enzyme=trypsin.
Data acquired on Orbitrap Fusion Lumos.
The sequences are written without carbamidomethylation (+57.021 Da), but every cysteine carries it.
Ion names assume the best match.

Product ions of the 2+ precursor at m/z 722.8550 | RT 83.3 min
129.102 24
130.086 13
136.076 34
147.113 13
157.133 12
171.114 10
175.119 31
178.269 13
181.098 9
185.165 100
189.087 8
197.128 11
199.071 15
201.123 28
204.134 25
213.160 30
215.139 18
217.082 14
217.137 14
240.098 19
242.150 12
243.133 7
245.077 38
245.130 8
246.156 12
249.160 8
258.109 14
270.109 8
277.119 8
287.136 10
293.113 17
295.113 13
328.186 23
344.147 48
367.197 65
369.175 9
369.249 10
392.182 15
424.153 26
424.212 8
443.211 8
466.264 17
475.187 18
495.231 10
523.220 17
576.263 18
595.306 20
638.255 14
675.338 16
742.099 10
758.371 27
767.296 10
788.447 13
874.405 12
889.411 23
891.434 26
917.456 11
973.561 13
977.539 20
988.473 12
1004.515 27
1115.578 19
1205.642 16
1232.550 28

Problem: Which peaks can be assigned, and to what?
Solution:
147.113 y(1)
204.134 y(2)
367.197 y(3)
466.264 y(4)
595.306 y(5)
758.371 y(6)
889.411 y(7)
988.473 y(8)
1232.550 y(10)
213.160 b(2)
328.186 b(3)
129.102 y(1)-H2O
130.086 y(1)-NH3
185.165 a(2)
344.147 int. VDE
392.182 int. YEV
424.153 int. MYE
443.211 int. VDEV
475.187 int. DEVM
523.220 int. EVMY
136.076 immonium Y

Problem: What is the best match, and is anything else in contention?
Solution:
  LVDEVMYEVYGK, probability 99%

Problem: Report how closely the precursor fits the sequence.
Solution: We calculate m/z 722.8551, so the error is -0.1 ppm.

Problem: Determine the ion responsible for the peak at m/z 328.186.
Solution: The peak at m/z 328.186 is assigned to b(3), which represents the first 3 residues (LVD), charge 1+.

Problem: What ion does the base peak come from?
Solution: The ion at m/z 185.165 is a(2), corresponding to the first 2 residues (LV), charge 1+, minus CO.